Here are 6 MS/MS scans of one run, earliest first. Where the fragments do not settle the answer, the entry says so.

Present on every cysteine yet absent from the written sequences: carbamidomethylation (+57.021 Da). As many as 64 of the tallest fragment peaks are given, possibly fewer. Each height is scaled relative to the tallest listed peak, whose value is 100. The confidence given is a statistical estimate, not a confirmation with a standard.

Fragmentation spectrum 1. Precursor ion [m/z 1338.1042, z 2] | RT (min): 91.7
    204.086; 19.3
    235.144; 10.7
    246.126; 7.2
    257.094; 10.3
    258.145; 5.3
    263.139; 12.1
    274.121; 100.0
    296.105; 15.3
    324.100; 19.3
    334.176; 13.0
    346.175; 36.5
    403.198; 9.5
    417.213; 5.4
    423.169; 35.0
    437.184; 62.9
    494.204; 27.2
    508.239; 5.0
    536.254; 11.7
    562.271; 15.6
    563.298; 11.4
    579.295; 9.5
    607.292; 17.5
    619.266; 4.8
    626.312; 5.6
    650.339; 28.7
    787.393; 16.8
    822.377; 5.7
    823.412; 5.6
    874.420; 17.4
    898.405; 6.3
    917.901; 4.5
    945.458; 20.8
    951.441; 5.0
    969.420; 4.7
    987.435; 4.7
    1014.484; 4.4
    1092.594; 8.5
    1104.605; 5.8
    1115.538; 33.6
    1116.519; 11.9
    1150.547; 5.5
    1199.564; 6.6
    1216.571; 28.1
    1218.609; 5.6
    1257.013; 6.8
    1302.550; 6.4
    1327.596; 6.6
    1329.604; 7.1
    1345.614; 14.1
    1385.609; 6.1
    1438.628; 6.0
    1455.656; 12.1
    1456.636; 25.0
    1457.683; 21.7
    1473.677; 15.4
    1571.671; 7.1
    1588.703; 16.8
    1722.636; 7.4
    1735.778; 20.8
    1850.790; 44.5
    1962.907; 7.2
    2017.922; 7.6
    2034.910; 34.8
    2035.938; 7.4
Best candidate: no confident match
Measured neutral mass: 2674.194 Da

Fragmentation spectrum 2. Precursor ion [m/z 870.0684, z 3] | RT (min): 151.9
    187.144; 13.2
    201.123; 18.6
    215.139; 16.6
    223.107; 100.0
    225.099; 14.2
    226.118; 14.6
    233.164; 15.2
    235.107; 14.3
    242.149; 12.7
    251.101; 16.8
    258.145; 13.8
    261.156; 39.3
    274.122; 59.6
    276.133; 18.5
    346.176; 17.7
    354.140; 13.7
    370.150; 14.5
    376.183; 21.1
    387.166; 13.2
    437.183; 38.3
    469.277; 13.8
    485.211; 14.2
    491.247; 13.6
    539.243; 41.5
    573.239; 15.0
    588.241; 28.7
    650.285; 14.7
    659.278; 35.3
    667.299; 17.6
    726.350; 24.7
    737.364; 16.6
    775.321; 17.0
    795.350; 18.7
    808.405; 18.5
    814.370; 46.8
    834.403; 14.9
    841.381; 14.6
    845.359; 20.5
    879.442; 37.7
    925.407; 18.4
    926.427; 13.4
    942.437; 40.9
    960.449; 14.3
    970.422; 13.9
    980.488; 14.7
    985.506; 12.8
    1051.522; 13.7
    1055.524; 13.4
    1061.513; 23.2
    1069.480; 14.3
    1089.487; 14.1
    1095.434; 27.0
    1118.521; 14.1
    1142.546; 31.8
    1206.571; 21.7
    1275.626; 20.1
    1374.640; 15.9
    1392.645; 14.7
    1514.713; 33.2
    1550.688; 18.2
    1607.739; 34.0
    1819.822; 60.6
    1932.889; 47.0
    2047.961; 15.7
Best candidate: unknown
Measured neutral mass: 2607.183 Da

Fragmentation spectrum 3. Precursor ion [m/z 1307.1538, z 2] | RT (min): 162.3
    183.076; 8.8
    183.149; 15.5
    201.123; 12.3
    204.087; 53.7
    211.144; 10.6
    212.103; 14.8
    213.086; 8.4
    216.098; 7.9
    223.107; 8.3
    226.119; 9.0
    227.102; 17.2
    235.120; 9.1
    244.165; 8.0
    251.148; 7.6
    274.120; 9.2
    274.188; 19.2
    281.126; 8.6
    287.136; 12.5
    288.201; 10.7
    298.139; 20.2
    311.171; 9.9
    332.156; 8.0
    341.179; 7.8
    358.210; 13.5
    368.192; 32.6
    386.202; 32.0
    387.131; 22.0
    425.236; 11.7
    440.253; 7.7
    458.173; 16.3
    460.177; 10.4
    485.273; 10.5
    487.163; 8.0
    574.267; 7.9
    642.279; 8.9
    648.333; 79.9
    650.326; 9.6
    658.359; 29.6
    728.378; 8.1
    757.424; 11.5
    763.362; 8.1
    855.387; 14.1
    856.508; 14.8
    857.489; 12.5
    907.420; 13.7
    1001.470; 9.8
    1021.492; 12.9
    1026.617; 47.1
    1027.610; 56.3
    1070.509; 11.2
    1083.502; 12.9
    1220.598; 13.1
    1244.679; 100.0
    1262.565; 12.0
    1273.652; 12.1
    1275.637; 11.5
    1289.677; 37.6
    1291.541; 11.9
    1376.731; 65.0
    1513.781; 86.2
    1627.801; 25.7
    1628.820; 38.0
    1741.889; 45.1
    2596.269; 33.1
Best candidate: none found
Measured neutral mass: 2612.293 Da
Seems to contain ions of: TGGVAVPLVDPNQFALQGSDPQEFK (2+, m/z 1307.66): b3 at 216.098; b5 at 386.202; b6 at 485.273; y5 at 648.333; y6 at 763.362; y8 at 907.420

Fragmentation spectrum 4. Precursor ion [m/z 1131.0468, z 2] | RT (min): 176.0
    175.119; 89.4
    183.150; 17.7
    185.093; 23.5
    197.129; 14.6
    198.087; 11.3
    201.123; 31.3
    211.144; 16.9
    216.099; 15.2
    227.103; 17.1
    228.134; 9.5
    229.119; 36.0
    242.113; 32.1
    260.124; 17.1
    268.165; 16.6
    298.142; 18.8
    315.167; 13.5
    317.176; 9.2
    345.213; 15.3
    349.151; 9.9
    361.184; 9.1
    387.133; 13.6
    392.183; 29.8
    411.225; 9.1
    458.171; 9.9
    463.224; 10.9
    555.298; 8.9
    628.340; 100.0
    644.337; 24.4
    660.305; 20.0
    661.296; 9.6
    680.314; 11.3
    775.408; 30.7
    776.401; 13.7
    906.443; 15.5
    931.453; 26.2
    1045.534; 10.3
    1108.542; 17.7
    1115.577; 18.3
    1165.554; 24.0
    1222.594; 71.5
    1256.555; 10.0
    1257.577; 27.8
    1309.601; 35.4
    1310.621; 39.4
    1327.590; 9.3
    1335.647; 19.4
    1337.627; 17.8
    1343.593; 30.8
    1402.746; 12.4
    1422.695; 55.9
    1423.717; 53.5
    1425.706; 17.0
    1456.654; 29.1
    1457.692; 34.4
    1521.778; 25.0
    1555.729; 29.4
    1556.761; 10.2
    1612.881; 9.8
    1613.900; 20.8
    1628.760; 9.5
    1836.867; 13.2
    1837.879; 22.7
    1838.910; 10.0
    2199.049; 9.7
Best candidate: YAPRESTTSSVESMMTKVTR 60%
Measured neutral mass: 2260.079 Da
Peak annotations: y1 at 175.119; b8 at 906.443

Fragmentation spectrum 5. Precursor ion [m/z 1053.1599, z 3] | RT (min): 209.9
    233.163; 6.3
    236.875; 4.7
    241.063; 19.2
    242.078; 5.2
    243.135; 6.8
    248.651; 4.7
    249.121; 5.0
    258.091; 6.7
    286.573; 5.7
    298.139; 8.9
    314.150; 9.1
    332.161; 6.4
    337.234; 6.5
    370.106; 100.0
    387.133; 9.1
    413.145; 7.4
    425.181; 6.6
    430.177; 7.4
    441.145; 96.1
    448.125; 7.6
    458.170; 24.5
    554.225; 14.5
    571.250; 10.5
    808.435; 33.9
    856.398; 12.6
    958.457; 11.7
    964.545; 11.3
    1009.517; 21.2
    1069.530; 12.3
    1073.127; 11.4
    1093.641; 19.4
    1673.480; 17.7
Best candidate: unknown
Measured neutral mass: 3156.458 Da

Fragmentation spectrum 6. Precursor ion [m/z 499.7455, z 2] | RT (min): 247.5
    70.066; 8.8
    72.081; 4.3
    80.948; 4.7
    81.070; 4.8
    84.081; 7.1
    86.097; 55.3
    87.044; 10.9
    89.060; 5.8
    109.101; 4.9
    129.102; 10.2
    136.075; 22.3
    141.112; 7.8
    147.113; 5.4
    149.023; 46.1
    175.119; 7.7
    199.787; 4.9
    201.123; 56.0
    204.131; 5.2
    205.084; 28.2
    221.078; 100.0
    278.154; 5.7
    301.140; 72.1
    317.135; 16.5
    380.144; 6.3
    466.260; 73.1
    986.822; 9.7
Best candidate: no peptide assigned
Measured neutral mass: 997.476 Da

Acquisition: The biological material was derived from Schistosoma mansoni. Sample details: material: male posterior third (back end); time: adult, 45 days after mouse infection; sex: male. The proteins had been digested by trypsin.